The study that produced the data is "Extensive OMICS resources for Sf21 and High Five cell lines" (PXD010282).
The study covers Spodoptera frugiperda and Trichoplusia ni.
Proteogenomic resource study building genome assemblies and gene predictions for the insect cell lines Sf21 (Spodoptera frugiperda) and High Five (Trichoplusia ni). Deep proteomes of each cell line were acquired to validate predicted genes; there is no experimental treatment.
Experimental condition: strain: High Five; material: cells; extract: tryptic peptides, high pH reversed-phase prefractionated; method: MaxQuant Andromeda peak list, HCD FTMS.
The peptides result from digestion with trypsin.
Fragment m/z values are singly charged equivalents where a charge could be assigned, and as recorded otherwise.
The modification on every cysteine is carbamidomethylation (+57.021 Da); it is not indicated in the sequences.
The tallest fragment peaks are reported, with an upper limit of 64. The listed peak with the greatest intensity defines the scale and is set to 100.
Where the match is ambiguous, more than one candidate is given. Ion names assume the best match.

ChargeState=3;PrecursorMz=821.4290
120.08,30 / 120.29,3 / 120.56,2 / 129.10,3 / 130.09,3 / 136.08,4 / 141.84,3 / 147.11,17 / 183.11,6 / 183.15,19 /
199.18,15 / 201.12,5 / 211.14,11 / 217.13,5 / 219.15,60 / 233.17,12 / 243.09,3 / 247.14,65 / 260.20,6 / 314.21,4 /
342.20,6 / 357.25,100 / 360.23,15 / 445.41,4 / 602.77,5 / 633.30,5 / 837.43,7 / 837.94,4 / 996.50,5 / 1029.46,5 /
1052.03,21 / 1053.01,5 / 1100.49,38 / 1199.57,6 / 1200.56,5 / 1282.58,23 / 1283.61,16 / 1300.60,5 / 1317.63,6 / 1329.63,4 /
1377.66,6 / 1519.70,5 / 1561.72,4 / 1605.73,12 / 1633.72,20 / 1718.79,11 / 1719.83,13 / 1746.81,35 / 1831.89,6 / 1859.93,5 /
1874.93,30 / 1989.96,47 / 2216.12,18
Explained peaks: 147.11 [y1 +K]; 260.20 [y2 +I]; 357.25 [y3 +P]; 837.43 [y15^2]; 1874.93 [y17 +NS]; 1989.96 [y18 +D]; 1052.03 [y19^2 +L]; 2216.12 [y20 +I]; 247.14 [b2 +VF]; 360.23 [b3 +I]; 129.10 [y1-H2O]; 130.09 [y1-NH3]; 996.50 [b10-H2O]; 219.15 [a2]; 183.15 [IP-CO internal]; 211.14 [IP internal]; 342.20 [ILD internal]; 120.08 [imm. F]; 136.08 [imm. Y]
Top hit: VFILDNSPGAYRDFPDNAIPIK
Certainty: 90%
Next best: nothing close
Chemical formula: C114H172N28O33; Monoisotopic mass: 2461.2642 Da; Precursor error: +0.4 ppm; Bonds covered: 8 of 21